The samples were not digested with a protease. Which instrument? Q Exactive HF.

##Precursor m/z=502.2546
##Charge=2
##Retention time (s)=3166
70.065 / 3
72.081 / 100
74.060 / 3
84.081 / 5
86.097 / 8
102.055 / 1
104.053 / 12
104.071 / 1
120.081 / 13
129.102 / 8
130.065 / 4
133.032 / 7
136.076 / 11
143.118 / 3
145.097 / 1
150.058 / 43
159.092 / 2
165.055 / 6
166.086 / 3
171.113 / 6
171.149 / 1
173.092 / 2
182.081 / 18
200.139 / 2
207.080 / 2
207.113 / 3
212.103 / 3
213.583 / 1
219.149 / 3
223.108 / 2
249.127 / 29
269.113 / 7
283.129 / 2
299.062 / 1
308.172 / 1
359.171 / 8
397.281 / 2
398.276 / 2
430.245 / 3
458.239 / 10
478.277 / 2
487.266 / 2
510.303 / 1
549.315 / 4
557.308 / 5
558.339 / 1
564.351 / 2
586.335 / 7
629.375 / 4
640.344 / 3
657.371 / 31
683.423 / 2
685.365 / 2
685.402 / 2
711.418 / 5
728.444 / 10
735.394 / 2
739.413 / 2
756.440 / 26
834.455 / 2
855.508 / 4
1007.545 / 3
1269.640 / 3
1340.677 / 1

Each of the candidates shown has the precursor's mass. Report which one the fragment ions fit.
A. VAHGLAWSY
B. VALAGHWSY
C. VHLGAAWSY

Answer: A

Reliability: 0.99
Assignments:
72.081: Imm-V
86.097: Imm-L/I
136.076: Imm-Y
143.118: a2
159.092: Imm-W
171.113: b2
182.081: y1
269.113: y2
308.172: b3
458.239: internal-LAWS
478.277: b5
549.315: b6
735.394: b7